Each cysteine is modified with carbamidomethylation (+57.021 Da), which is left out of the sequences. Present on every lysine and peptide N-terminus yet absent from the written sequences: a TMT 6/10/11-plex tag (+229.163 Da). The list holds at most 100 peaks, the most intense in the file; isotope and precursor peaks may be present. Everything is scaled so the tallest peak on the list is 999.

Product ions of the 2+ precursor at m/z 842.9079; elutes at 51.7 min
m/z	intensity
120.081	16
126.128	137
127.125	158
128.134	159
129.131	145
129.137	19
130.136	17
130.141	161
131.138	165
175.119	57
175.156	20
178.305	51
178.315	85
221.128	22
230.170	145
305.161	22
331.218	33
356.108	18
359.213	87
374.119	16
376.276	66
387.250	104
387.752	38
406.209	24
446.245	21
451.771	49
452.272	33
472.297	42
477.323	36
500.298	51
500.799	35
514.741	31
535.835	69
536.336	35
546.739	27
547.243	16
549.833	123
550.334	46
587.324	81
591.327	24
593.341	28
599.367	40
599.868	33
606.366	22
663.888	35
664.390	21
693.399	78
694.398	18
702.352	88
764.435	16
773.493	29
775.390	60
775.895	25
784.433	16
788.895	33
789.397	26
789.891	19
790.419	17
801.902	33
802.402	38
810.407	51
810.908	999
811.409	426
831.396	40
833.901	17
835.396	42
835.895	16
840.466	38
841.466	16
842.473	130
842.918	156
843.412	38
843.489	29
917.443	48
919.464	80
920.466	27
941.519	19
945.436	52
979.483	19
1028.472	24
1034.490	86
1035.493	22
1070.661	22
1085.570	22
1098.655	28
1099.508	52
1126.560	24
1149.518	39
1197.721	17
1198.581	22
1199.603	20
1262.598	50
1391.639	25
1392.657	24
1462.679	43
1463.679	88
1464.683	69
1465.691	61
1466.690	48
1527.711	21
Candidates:
1. EIDDENM[Oxidation]AVTFR, 0.99
PTMs: oxidation on M7; Monoisotopic mass: 1683.7977 Da; Precursor mass error: +2.1 ppm; Matched intensity: 58%; Backbone bonds with an ion: 8 of 11; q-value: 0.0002; Order not fixed by the main ion series: A8-F11
Matched peaks: 175.119 y1, 593.341 y5, 359.213 b1, 472.297 b2, 587.324 b3, 702.352 b4, 831.396 b5, 945.436 b6, 305.161 y2-NH3, 406.209 y3-NH3, 790.419 y7-CH4SO, 919.464 y8-CH4SO, 1034.490 y9-CH4SO, 1149.518 y10-CH4SO, 1262.598 y11-CH4SO, 1028.472 b7-CH4SO, 1099.508 b8-CH4SO, 1198.581 b9-CH4SO, 331.218 a1, 917.443 a6, 810.908 parent-CH4SO^2+, 833.901 parent-H2O^2+, 120.081 immonium F, 230.170 cleaved tag, 126.128 tag reporter, 127.125 tag reporter, 128.134 tag reporter, 129.131 tag reporter, 129.137 tag reporter, 130.136 tag reporter, 130.141 tag reporter, 131.138 tag reporter, 811.409 parent-CH4SO^2+ 13C, 920.466 y8-CH4SO 13C, 1035.493 y9-CH4SO 13C
Probable second peptide in the scan: AKDEPVVENGSTFSETK (3+), giving 376.276 y1, 477.323 y2, 606.366 y3, 693.399 y4, 773.493 b3, 840.466 y5, 941.519 y6, 1085.570 y8, 1098.655 b6, 1197.721 b7

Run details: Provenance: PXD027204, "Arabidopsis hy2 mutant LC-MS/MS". The sample is from Arabidopsis thaliana. Conditions of this sample: strain: Col-4; material: seedlings; genotype: wild type; medium: half-strength Murashige and Skoog, 1% sucrose, agar; fraction: 5. Proteins were digested with trypsin. Instrument: Orbitrap Fusion Lumos (fragmentation by HCD).